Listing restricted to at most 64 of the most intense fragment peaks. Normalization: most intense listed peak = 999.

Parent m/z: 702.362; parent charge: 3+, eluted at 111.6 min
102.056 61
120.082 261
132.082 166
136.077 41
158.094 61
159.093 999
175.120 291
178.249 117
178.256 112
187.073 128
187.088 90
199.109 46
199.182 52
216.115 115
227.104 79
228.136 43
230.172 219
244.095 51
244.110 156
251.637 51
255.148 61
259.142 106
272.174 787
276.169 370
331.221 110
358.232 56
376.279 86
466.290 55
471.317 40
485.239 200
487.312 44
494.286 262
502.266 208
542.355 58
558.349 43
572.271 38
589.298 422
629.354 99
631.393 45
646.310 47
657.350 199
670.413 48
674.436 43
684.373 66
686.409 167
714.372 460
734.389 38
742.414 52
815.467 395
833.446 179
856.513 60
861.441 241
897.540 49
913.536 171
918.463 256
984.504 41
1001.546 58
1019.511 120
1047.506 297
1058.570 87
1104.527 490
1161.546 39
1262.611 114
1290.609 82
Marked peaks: 175.120: y1 +R, 276.169: y2 +T, 502.266: y4 +PE, 251.637: y4++, 589.298: y5 +S, 815.467: y7 +IL, 1001.546: y8 +W, 1058.570: y9 +G, 331.221: b1 +(tmt)-T, 494.286: b2 +Y, 657.350: b3 +Y, 714.372: b4 +G, 861.441: b5 +F, 918.463: b6 +G, 1047.506: b7 +E, 1104.527: b8 +G, 1290.609: b9 +W, 158.094: y1-NH3, 259.142: y2-NH3, 485.239: y4-NH3, 572.271: y5-NH3, 684.373: y6-H2O, 466.290: a2, 629.354: a3, 833.446: a5, 1019.511: a7, 1262.611: a9, 187.073: int GE, 199.109: int PE-CO, 216.115: int GW-CO, 227.104: int PE, 244.095: int GEG, 244.110: int GW, 102.056: imm. E, 120.082: imm. F, 136.077: imm. Y, 159.093: imm. W, 230.172: whole tag
First choice: (tmt)-TYYGFGEGWILSPETR, 0.99
Modifications: a TMT 6/10/11-plex tag on the N-terminus
Calculated monoisotopic mass: 2104.0468 Da
Share of listed intensity explained: 74%
Protein: Anthranilate synthase (Dhaf_4375, B8FVH8)

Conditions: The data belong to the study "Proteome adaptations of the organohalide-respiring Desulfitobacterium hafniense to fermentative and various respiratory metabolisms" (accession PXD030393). Source species: Desulfitobacterium hafniense DCB-2. Conditions of this sample: strain: DCB-2; material: cells; extract: OFF-Gel peptide fraction; fraction: 02. The proteins underwent trypsin digestion. Instrument: Orbitrap Fusion Lumos; fragmentation: HCD.